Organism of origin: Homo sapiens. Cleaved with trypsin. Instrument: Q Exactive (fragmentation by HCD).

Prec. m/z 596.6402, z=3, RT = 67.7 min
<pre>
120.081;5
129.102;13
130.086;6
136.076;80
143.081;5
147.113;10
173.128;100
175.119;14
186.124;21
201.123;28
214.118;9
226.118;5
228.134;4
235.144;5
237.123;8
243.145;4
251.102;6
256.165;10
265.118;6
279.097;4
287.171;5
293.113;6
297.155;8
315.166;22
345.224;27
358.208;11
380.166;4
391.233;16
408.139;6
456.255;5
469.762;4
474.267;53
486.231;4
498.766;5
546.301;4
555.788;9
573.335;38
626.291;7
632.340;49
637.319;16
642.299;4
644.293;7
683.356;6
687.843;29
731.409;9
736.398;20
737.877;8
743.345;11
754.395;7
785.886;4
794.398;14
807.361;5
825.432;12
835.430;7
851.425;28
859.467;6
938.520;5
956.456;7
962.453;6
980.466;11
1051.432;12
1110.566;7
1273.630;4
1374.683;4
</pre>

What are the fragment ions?
147.113,y1 +K
391.233,y3 +PF
632.340,y6 +PGS
731.409,y7 +V
859.467,y8 +Q
498.766,y9²⁺ +H
1110.566,y11 +GG
555.788,y11²⁺
1273.630,y12 +Y
637.319,y12²⁺
1374.683,y13 +T
687.843,y13²⁺
794.398,y15²⁺ +NV
201.123,b2 +SL
315.166,b3 +N
129.102,y1-H2O
130.086,y1-NH3
785.886,y15-NH3²⁺
297.155,b3-H2O
173.128,a2
287.171,a3
186.124,NV-CO internal
214.118,NV internal
228.134,LN internal
237.123,TY-CO internal
265.118,TY internal
380.166,GGHQ internal
486.231,PGSPF internal
120.081,imm F
136.076,imm Y

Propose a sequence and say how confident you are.
SLNVTYGGHQVPGSPFK (prob. 0.99)

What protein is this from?
Filamin-A (FLNA, P21333), residues 1423 to 1439.

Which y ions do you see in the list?
y1, y3, y6, y7, y8, y9, y11, y12, y13 and y15.